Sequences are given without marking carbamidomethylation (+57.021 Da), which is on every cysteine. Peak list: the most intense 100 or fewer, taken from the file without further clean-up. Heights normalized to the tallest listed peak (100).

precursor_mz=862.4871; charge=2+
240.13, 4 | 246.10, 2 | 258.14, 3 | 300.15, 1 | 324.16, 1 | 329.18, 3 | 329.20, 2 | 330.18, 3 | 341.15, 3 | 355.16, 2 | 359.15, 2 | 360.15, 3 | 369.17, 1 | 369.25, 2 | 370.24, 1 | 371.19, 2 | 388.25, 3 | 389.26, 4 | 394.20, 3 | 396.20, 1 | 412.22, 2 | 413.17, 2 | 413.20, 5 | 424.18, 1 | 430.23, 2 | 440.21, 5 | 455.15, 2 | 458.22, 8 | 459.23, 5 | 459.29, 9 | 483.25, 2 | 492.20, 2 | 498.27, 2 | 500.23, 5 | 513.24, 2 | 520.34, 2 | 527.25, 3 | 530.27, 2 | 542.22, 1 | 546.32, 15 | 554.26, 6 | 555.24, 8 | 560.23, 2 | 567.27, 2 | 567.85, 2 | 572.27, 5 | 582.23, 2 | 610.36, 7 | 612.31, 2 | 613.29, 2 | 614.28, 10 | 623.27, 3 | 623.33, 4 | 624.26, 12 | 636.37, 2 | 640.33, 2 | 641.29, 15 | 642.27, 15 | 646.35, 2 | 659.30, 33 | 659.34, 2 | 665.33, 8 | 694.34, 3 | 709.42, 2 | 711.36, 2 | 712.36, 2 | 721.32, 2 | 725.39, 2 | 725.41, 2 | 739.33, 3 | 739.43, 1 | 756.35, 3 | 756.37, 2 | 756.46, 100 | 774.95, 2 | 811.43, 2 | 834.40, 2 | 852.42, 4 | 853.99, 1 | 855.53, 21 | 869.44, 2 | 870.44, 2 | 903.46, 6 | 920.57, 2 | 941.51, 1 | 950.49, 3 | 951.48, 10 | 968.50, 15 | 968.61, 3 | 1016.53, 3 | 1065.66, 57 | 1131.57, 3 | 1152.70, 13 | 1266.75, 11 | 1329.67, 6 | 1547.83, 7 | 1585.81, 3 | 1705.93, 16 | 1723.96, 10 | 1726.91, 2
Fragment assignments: 240.13: b3-H2O; 258.14: b3; 300.15: int(VAE); 329.18: b4; 370.24: y3-H2O; 388.25: y3; 412.22: int(NSPI); 430.23: a5; 440.21: b5-H2O; 458.22: b5; 459.23: b5 M+1; 459.29: y4; 546.32: y5; 554.26: b6-H2O; 555.24: b6-NH3; 567.85: y11-H2O++; 572.27: b6; 610.36: int(PISAQL); 641.29: b7-H2O; 642.27: b7-NH3; 659.30: b7; 725.39: y14-NH3++; 739.33: b8-NH3; 739.43: y7-NH3; 756.35: b8; 756.46: y7; 855.53: y8; 869.44: b9; 950.49: b10-H2O; 951.48: b10-NH3; 968.50: b10; 968.61: y9; 1065.66: y10; 1152.70: y11; 1266.75: y12; 1723.96: parent
Proposed peptide: GTVAENSPIVPISAQLK
Probability: 99%
Mods: none; Monoisotopic mass: 1722.9516 Da; Precursor error: +4.7 ppm; Backbone bonds with an ion: 11 of 16; Protein's organism: Schizosaccharomyces pombe; Neutral mass: 1722.960 Da

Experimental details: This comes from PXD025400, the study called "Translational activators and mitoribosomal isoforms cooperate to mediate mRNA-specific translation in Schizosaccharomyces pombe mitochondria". Sample organism: Schizosaccharomyces pombe 927. The protease used was trypsin. MS/MS acquired on timsTOF Pro.